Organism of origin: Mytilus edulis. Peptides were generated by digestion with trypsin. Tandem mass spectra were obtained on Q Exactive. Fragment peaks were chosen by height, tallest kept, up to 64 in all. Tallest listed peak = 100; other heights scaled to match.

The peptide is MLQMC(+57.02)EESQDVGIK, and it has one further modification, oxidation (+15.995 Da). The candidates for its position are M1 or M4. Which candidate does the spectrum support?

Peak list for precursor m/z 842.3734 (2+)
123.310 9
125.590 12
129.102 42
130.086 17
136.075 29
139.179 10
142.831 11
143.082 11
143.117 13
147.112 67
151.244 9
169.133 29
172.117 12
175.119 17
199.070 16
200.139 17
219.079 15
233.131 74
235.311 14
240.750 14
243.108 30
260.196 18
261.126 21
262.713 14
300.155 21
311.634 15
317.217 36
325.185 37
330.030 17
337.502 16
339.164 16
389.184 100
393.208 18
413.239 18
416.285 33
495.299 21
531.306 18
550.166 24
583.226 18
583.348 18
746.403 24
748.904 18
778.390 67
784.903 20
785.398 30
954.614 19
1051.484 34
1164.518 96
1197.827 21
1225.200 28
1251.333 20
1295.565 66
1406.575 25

Localization to M1 is in line with b2 at 261.126, b3 at 389.184 and y11 at 1295.565; localization to M4 is not. The modification lies on M1, hence M(+15.99)LQMC(+57.02)EESQDVGIK.

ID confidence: 99%
Identified fragments: {"y1-H2O": 129.102, "y1-NH3": 130.086, "y1": 147.112, "a2": 233.131, "y2": 260.196, "b2": 261.126, "y3": 317.217, "b3-CH4SO": 325.185, "b3": 389.184, "y4": 416.285, "y5": 531.306, "int. MC(+57.02)EE": 550.166, "y7": 746.403, "y10": 1164.518, "y11": 1295.565, "y12-NH3": 1406.575}